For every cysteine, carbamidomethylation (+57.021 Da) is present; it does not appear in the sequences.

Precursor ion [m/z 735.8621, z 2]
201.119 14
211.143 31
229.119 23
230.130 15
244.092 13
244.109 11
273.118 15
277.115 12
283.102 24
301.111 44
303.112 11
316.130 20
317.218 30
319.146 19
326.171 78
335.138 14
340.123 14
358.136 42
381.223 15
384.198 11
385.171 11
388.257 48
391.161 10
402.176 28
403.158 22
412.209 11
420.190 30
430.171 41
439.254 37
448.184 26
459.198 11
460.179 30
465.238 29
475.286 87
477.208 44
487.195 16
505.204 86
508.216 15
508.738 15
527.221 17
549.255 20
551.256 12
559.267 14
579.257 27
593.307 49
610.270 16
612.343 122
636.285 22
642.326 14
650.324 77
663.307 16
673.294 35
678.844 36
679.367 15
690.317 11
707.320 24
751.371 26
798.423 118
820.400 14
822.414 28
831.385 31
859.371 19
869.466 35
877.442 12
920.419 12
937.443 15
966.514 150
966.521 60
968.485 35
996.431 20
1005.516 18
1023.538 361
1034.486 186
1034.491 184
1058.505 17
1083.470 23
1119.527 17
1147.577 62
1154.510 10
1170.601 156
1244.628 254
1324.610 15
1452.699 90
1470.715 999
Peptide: GGGEFGPAWHSAGLK
Est. probability: 0.99
Modifications: none
Formula: C67H95N19O19
Calculated monoisotopic mass: 1469.7052 Da
Error: +3.0 ppm
Neutral mass: 1469.710 Da
Residues whose order the peaks leave open: G13-L14
Annotation:
244.092	int(GGE)
273.118	a4
283.102	b4-H2O
301.111	b4
317.218	y3
388.257	y4
391.161	int(GGEF)
420.190	a5
430.171	b5-H2O
448.184	b5
475.286	y5
477.208	a6
487.195	b6-H2O
505.204	b6
612.343	y6
650.324	y12 2+
673.294	b8
678.844	y13 2+
798.423	y7
859.371	b9
869.466	y8
966.514	y9
996.431	b10
1005.516	y10-H2O
1023.538	y10
1083.470	b11
1154.510	b12
1170.601	y11
1324.610	b14
1470.715	precursor

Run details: The biological material was derived from Caulobacter vibrioides NA1000. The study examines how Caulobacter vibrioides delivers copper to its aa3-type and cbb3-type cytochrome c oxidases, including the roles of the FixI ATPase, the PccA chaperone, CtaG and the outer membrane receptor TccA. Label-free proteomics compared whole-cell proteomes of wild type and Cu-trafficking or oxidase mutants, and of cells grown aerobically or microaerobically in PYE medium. The digest was prepared with trypsin. Note that the instrument was timsTOF Pro.